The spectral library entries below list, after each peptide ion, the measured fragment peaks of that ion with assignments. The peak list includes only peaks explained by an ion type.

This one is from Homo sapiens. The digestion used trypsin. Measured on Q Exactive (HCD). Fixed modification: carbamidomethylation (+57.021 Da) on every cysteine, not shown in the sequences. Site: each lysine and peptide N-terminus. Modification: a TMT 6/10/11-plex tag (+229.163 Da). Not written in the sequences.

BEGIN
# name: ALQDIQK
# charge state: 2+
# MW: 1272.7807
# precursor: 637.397
| m/z | Relative intensity | ion |
| ----- | ----- | ----- |
| 230.170 | 9999 | intact tag |
| 242.150 | 134 | int LQ |
| 244.093 | 155 | int QD |
| 273.212 | 3012 | a_1 |
| 301.207 | 5098 | b_1 |
| 357.176 | 272 | int LQD |
| 376.276 | 4454 | y_1 |
| 386.296 | 1039 | a_2 |
| 414.291 | 2818 | b_2 |
| 487.308 | 561 | y_2-NH3 |
| 504.334 | 2678 | y_2 |
| 514.354 | 305 | a_3 |
| 542.350 | 1802 | b_3 |
| 617.418 | 4544 | y_3 |
| 628.881 | 1369 | p-NH3^2+ |
| 657.376 | 8810 | b_4 |
| 732.444 | 2268 | y_4 |
| 742.466 | 275 | a_5 |
| 770.460 | 2307 | b_5 |
| 843.478 | 201 | y_5-NH3 |
| 860.504 | 1479 | y_5 |
| 898.521 | 1349 | b_6 |
| 973.589 | 1740 | y_6 |
END
P(correct): 99%

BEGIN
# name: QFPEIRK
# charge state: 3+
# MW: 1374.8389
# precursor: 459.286
| m/z | Relative intensity | ion |
| ----- | ----- | ----- |
| 120.081 | 1077 | immonium F |
| 230.170 | 9999 | intact tag |
| 323.234 | 4060 | y_3^2+ |
| 330.234 | 1182 | a_1 |
| 358.228 | 4126 | b_1 |
| 376.275 | 4621 | y_1 |
| 427.767 | 359 | y_5-NH3^2+ |
| 436.280 | 463 | y_5^2+ |
| 477.301 | 978 | a_2 |
| 500.792 | 296 | b_6^2+ |
| 505.297 | 4194 | b_2 |
| 515.351 | 1115 | y_2-NH3 |
| 602.353 | 804 | b_3 |
| 703.396 | 1268 | a_4 |
| 731.393 | 2646 | b_4 |
| 757.478 | 323 | y_4-NH3 |
| 854.531 | 378 | y_5-NH3 |
| 871.555 | 316 | y_5 |
| 1018.621 | 290 | y_6 |
END
P(correct): 95%

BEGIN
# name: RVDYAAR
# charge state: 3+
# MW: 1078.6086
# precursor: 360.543
| m/z | Relative intensity | ion |
| ----- | ----- | ----- |
| 136.076 | 3623 | immonium Y |
| 143.081 | 290 | int AA |
| 158.092 | 1720 | y_1-NH3 |
| 175.119 | 4606 | y_1 |
| 193.639 | 2202 | b_1^2+ |
| 207.113 | 314 | int YA-CO |
| 229.129 | 1398 | y_2-NH3 |
| 230.170 | 4248 | intact tag |
| 235.107 | 715 | int YA |
| 246.156 | 1979 | y_2 |
| 300.167 | 343 | y_3-NH3 |
| 300.687 | 9999 | b_3^2+ |
| 317.193 | 3154 | y_3 |
| 382.219 | 821 | b_4^2+ |
| 417.736 | 884 | b_5^2+ |
| 468.313 | 903 | b_2-NH3 |
| 480.257 | 4372 | y_4 |
| 485.339 | 226 | b_2 |
| 583.341 | 3008 | b_3-NH3 |
| 595.283 | 1300 | y_5 |
| 694.352 | 264 | y_6 |
| 746.402 | 244 | b_4-NH3 |
END
P(correct): 99%

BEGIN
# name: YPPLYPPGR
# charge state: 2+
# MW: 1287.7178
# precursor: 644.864
| m/z | Relative intensity | ion |
| ----- | ----- | ----- |
| 136.076 | 1565 | immonium Y |
| 155.081 | 241 | int PG |
| 158.092 | 362 | y_1-NH3 |
| 175.119 | 1345 | y_1 |
| 211.145 | 343 | int PL |
| 230.170 | 9999 | intact tag |
| 308.197 | 771 | int PPL |
| 312.166 | 456 | y_3-NH3 |
| 329.192 | 301 | y_3 |
| 365.239 | 2798 | a_1 |
| 393.234 | 3205 | b_1 |
| 409.219 | 1720 | y_4-NH3 |
| 426.245 | 2700 | y_4 |
| 448.754 | 840 | y_8^2+ |
| 471.261 | 1539 | int PPLY |
| 589.313 | 1020 | y_5 |
| 700.423 | 980 | b_4 |
| 702.396 | 778 | y_6 |
| 799.446 | 1456 | y_7 |
| 835.494 | 268 | a_5 |
| 863.489 | 849 | b_5 |
| 879.475 | 317 | y_8-NH3 |
| 896.496 | 4741 | y_8 |
END
P(correct): 99%

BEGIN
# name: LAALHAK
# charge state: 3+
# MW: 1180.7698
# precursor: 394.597
| m/z | Relative intensity | ion |
| ----- | ----- | ----- |
| 181.108 | 388 | int HA-CO |
| 209.103 | 611 | int HA |
| 230.170 | 8969 | intact tag |
| 292.689 | 1527 | y_3^2+ |
| 315.260 | 1594 | a_1 |
| 343.254 | 3921 | b_1 |
| 376.276 | 6176 | y_1 |
| 386.293 | 666 | a_2 |
| 411.755 | 795 | y_6-NH3^2+ |
| 414.291 | 5864 | b_2 |
| 447.313 | 8388 | y_2 |
| 457.333 | 1474 | a_3 |
| 485.329 | 9999 | b_3 |
| 570.418 | 895 | a_4 |
| 584.372 | 1218 | y_3 |
| 598.413 | 3662 | b_4 |
END
P(correct): 99%